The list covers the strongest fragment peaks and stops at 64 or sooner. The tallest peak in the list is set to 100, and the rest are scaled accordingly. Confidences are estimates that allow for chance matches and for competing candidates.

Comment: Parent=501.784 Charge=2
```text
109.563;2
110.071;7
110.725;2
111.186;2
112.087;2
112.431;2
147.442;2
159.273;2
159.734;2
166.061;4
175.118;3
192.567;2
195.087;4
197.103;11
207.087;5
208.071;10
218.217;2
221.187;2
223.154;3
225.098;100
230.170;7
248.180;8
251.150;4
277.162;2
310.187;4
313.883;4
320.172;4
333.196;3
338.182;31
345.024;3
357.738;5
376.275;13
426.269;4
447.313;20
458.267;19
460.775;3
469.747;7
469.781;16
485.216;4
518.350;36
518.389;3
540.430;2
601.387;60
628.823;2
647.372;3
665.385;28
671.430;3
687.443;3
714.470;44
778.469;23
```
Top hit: SHIM[Oxidation]AAK[TMT6plex] 0.99
Modified residues: oxidation on M4 and a TMT 6/10/11-plex tag on K7
Elemental formula: C40[13C]4H76N11[15N]O12S
Calculated monoisotopic mass: 1001.5531 Da
Intensity explained: 84%
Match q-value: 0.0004
Protein match: T-complex protein 1 subunit epsilon (CCT5, A0ABI7YZ56)
Position in protein: 36-42
Species: Felis catus
Stretches of unproven order: none
Assignments:
- y1, 376.275
- y2, 447.313
- y3, 518.350
- y4, 665.385
- y4^2+, 333.196
- y5, 778.469
- y6^2+, 458.267
- b2, 225.098
- b3, 338.182
- b4, 485.216
- y4-CH4SO, 601.387
- y4-H2O, 647.372
- y5-CH4SO, 714.470
- y6-CH4SO^2+, 426.269
- b2-H2O, 207.087
- b3-H2O, 320.172
- a2, 197.103
- a3, 310.187
- parent-CH4SO^2+, 469.781
- internal HI-CO, 223.154
- internal HI, 251.150
- Imm-H, 110.071
- tag ion, 230.170

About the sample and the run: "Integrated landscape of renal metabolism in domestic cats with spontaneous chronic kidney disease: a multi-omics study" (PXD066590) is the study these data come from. The sample was taken from Felis catus. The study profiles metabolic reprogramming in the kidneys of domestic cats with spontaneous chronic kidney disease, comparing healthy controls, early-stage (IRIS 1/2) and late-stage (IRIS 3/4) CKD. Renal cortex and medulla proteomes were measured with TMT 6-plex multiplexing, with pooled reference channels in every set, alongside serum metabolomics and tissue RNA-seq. Experimental condition: material: kidney cortex. The proteins underwent trypsin digestion. Source instrument: Orbitrap Fusion Lumos.